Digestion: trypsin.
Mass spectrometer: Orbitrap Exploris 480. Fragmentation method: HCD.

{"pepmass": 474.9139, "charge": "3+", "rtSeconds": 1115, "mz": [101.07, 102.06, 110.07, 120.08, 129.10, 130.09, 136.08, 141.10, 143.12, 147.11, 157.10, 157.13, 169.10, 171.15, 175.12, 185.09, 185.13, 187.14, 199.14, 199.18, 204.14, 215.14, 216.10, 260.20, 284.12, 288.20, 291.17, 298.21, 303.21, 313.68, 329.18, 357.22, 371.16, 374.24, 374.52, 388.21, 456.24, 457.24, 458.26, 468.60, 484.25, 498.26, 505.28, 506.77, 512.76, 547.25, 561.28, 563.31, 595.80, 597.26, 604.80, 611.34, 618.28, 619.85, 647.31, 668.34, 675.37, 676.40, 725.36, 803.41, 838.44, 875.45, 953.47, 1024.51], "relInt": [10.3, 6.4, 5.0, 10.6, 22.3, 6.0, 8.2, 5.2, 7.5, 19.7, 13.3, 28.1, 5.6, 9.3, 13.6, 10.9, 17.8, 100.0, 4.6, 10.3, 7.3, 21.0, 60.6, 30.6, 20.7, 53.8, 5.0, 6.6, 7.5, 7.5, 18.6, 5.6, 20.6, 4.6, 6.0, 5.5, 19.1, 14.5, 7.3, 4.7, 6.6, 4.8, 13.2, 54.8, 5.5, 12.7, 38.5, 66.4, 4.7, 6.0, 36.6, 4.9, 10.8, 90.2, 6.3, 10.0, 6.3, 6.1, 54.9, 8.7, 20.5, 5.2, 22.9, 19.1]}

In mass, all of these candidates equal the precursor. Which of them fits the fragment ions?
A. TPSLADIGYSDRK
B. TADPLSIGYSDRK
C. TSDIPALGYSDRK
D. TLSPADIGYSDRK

D fits best. The matched b and y ions number 9 for A, 7 for B, 6 for C and 12 for D.

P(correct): 0.99
Fragment matches: y1-H2O 129.10, y1-NH3 130.09, immonium Y 136.08, y1 147.11, a2 187.14, b2 215.14, PAD internal 284.12, y2 303.21, SPAD internal 371.16, y10+++ 374.52, y4 505.28, y9++ 512.76, y10++ 561.28, y11-H2O++ 595.80, y11++ 604.80, y5 668.34, y6 725.36, y7 838.44, y8 953.47, y9 1024.51